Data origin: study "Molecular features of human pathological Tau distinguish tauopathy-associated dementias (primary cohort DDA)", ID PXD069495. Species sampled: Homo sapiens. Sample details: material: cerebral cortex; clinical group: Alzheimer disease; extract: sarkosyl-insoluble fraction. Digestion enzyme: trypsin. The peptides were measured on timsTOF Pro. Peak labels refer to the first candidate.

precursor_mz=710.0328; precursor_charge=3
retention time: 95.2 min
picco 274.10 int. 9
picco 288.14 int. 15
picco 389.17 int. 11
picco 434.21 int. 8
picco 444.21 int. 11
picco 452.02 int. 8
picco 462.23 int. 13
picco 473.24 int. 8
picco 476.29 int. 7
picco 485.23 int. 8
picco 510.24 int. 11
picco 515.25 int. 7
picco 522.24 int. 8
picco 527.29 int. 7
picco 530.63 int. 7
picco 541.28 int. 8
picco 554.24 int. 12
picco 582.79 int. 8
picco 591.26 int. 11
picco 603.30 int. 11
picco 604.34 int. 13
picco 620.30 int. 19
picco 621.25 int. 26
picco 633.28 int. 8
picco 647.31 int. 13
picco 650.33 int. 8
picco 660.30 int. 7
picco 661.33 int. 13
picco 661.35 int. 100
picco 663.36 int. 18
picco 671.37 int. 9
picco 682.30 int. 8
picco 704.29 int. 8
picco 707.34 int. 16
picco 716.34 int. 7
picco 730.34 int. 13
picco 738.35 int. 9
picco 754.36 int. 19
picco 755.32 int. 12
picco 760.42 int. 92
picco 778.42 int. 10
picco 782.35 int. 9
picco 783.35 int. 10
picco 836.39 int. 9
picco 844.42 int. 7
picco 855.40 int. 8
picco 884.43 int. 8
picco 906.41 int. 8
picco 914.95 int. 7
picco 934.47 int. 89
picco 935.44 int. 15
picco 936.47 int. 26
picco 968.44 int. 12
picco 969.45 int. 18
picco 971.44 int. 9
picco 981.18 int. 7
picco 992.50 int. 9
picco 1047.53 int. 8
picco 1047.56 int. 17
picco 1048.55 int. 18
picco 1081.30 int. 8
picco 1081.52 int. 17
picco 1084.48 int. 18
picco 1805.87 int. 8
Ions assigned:
y7: 661.35
y8: 760.42
y9: 934.47
b6: 620.30
y10: 1047.56
b10: 1081.52
b7: 707.34
int LC(+71.04): 288.14
y6: 604.34
b9: 968.44
b8-H2O: 836.39
int TQGF: 434.21
b5: 473.24
Candidate: SVTQGFSFNILC(+71.04)VGETGIGK
Reliability: high, 90%
Modified residues: propionamide on C12
Molecular formula: C94H150N24O30S
Monoisotopic mass: 2127.0670 Da
Error: +4.5 ppm
Share of listed intensity explained: 43%
Backbone bonds with an ion: 9 of 19
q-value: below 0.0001
Species: Homo sapiens
Measured neutral mass: 2127.077 Da